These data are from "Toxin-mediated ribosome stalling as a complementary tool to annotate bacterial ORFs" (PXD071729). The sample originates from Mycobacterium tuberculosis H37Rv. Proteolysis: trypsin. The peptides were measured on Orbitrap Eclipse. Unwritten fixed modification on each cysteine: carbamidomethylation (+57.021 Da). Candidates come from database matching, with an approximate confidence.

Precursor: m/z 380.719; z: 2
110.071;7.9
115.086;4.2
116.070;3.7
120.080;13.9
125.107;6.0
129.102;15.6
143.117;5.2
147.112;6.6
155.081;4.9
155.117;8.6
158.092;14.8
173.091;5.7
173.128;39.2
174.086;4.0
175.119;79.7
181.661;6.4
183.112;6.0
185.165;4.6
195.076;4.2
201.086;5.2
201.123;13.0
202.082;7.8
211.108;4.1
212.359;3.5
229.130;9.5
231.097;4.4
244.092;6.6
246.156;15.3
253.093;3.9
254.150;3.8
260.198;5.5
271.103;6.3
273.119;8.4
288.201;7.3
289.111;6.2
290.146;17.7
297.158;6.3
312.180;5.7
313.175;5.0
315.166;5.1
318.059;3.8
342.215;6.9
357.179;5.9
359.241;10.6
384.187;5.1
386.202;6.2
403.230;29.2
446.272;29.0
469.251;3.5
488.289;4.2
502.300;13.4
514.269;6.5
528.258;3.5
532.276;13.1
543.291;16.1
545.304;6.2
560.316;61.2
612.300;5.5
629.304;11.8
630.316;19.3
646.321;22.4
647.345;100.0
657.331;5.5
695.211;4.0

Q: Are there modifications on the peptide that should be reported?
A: No reportable modification.

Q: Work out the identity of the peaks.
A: 175.119: y1 +R | 246.156: y2 +A | 359.241: y3 +L | 446.272: y4 +S | 560.316: y5 +N | 647.345: y6 +S | 201.123: b2 +LS | 315.166: b3 +N | 158.092: y1-NH3 | 229.130: y2-NH3 | 342.215: y3-NH3 | 543.291: y5-NH3 | 630.316: y6-NH3 | 183.112: b2-H2O | 297.158: b3-H2O | 384.187: b4-H2O | 173.128: a2 | 174.086: internal SN-CO | 202.082: internal SN | 386.202: internal NSLA

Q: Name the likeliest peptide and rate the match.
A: LSNSLAR [99%]